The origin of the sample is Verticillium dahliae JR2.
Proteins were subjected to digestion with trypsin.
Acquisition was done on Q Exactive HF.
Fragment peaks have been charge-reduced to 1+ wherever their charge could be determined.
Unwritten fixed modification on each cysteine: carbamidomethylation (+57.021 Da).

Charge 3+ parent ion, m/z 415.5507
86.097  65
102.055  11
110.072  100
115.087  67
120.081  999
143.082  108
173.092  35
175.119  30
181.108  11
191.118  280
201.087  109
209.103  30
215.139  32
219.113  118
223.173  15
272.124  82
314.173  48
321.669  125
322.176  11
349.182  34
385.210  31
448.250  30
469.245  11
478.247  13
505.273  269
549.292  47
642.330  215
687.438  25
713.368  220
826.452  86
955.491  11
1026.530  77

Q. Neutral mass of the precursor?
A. The neutral mass is 1243.630 Da, from (m/z − 1.00728) × 3.

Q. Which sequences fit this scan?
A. FAAEIAHGVSSR - 99%

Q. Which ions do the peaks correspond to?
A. 86.097 immonium L/I; 102.055 immonium E; 110.072 immonium H; 115.087 internal AA-CO; 120.081 immonium F; 143.082 internal AA; 173.092 internal AE-CO; 175.119 y1; 181.108 internal AH-CO; 191.118 a2; 201.087 internal AE; 209.103 internal AH; 219.113 b2; 272.124 internal AAE; 314.173 internal AEI; 321.669 y6++; 349.182 y3; 385.210 internal AAEI; 448.250 y4; 469.245 y9-H2O++; 478.247 y9++; 505.273 y5; 549.292 y11++; 642.330 y6; 713.368 y7; 826.452 y8; 955.491 y9; 1026.530 y10

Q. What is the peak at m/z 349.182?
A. The identity of the m/z 349.182 peak is y3: the last 3 residues (SSR), charge 1+.

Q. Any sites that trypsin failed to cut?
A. Missed cleavages: none.

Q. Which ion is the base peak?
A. m/z 120.081: immonium F, the immonium ion of phenylalanine.